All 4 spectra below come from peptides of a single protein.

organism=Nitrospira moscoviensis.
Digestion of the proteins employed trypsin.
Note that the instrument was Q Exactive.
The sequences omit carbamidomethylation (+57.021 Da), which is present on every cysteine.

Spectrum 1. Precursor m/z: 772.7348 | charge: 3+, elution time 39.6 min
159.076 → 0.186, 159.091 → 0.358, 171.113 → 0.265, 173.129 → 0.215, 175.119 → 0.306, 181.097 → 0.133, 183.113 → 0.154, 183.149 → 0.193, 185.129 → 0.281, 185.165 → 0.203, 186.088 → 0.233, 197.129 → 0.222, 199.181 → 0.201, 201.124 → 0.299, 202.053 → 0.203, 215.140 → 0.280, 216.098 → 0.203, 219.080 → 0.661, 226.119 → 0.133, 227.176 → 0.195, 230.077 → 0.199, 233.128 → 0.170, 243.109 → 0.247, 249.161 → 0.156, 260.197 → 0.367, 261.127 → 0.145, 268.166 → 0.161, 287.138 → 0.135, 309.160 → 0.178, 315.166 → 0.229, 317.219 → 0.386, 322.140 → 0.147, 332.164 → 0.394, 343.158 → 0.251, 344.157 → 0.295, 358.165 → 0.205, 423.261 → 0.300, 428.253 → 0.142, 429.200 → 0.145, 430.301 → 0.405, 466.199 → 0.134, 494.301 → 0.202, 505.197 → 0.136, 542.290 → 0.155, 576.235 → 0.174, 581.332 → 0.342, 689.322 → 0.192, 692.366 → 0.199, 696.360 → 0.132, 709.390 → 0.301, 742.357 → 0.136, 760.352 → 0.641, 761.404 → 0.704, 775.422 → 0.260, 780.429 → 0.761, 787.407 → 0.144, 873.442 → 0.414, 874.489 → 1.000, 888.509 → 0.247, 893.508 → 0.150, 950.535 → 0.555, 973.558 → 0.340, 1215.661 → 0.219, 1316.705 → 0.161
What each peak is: y2 (260.197), y3 (423.261), y4 (494.301), y5 (581.332), y6 (709.390), y7 (780.429), y8 (893.508), y9 (950.535), b3 (230.077), b4 (343.158), b8 (787.407), y6-NH3 (692.366), a4 (315.166), int. AQS (287.138), int. SAY (322.140), int. LAM(+15.99) (332.164)
Proposed peptide: GGDLLAM(+15.99)LYSSELGIAQSAYLK, 0.99

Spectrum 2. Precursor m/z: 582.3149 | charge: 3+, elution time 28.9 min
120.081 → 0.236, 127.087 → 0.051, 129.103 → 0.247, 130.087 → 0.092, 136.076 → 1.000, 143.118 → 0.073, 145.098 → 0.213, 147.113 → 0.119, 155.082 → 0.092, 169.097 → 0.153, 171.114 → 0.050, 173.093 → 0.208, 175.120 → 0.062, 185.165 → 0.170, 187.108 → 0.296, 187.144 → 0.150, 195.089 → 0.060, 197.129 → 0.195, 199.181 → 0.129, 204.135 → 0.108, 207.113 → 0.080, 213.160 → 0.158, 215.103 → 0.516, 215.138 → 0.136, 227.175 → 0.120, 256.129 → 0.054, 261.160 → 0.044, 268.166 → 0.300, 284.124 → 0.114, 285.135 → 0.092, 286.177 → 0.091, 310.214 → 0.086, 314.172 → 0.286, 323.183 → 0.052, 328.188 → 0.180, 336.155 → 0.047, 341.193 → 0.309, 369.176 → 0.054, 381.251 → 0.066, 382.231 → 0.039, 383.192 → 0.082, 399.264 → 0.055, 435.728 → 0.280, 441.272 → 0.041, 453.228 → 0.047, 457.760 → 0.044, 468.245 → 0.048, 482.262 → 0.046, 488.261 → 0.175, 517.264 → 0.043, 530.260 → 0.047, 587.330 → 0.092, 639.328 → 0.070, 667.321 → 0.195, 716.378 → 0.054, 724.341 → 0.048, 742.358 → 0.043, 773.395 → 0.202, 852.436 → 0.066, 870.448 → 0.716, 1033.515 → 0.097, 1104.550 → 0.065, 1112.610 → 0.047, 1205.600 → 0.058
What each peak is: y1 (147.113), y2 (204.135), y3 (341.193), y4 (488.261), y5 (587.330), y6 (716.378), y7 (773.395), y8 (870.448), y8++ (435.728), y9 (1033.515), y9++ (517.264), y10 (1104.550), y11 (1205.600), b2 (215.103), b3 (314.172), y1-H2O (129.103), y1-NH3 (130.087), y3-H2O (323.183), y8-H2O (852.436), a2 (187.108), a3 (286.177), int. PG-CO (127.087), int. TA-CO (145.098), int. PG (155.082), int. TA (173.093), int. VL-CO (185.165), int. LT-CO (187.144), int. HG (195.089), int. LT-H2O (197.129), int. LL-CO (199.181), int. VL (213.160), int. LT (215.138), int. LL (227.175), int. PGE (284.124), int. FH (285.135), int. DVL (328.188), int. TAY (336.155), int. PGEV (383.192), int. LLTA (399.264), int. DVLL (441.272), int. PGEVF (530.260), int. PGEVFH (667.321), Imm-F (120.081), Imm-Y (136.076)
Proposed peptide: VDVLLTAYPGEVFHGK, 0.99

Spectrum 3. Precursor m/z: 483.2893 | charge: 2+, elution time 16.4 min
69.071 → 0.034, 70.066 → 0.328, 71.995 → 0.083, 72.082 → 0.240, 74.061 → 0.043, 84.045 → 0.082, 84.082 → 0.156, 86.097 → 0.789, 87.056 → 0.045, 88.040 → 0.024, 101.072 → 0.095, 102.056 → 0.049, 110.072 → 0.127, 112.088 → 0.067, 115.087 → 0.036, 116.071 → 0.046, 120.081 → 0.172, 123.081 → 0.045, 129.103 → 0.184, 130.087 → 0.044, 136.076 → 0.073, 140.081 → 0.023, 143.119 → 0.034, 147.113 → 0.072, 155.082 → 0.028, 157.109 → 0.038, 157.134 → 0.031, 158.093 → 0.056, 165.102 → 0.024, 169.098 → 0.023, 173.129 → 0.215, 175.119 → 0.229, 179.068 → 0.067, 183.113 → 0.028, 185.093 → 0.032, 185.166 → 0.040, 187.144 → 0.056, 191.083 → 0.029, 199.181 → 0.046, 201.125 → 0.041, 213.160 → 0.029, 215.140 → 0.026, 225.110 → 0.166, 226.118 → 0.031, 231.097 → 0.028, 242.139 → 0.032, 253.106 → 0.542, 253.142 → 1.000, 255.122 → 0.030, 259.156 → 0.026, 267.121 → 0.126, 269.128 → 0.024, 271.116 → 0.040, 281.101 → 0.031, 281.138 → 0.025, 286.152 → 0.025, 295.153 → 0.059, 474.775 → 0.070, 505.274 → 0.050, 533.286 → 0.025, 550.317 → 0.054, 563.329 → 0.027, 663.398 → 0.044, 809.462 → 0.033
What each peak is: y1 (175.119), y4 (563.329), y6 (809.462), b4 (550.317), b5 (663.398), y1-H2O (157.109), y1-NH3 (158.093), y2-NH3 (286.152), b4-NH3 (533.286), prec-NH3++ (474.775), Imm-V (72.082), Imm-Q-NH3 (84.045), Imm-L/I (86.097), Imm-Q (101.072), Imm-R-NH3 (112.088), Imm-F (120.081)
Proposed peptide: RFVFIQR, 0.98

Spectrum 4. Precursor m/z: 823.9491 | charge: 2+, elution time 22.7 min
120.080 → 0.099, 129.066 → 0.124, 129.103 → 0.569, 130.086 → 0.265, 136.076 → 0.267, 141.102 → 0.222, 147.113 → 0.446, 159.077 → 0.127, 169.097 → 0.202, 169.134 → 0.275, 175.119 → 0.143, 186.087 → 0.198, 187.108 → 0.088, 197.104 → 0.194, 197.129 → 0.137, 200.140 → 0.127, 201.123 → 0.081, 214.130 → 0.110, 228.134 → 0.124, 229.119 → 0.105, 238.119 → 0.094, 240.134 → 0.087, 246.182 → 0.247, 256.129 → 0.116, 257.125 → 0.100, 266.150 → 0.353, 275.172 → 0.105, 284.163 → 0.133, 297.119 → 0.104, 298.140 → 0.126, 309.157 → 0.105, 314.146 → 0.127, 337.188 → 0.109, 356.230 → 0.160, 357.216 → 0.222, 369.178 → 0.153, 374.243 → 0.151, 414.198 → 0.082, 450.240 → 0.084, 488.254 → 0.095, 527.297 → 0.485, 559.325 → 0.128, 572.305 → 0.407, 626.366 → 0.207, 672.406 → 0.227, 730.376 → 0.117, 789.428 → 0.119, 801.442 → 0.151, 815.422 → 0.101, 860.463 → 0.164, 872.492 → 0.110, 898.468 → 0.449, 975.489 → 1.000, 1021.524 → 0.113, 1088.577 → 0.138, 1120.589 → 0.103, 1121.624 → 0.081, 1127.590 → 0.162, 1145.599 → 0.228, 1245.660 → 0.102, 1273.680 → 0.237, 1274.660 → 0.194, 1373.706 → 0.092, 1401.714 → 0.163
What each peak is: y1 (147.113), y2 (246.182), y3 (374.243), y5 (559.325), y6 (672.406), y9 (1021.524), y10 (1120.589), b2 (214.130), b5 (527.297), b6 (626.366), b7 (789.428), b8 (860.463), b9 (975.489), b9++ (488.254), b10 (1088.577), b11 (1145.599), b13 (1401.714), y1-H2O (129.103), y1-NH3 (130.086), y3-H2O (356.230), y3-NH3 (357.216), b2-NH3 (197.104), b11-H2O (1127.590), int. GQ (186.087), int. QV-CO (200.140), int. DL-CO (201.123), int. QV (228.134), int. DL (229.119), int. QQ (257.125), int. GQQ (314.146), int. DLGQ (414.198), Imm-Y (136.076)
Proposed peptide: GRVVDVYADLGQQVK, 0.99

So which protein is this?
Putative Heavy metal efflux system, membrane fusion protein (NITMOv2_2615, A0A0K2GDK0).

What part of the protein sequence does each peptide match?
GRVVDVYADLGQQVK (136-150), GGDLLAMLYSSELGIAQSAYLK (151-172), VDVLLTAYPGEVFHGK (311-326), RFVFIQR (387-393).

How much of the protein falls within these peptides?
Sequence coverage: 60/442 residues, 14%.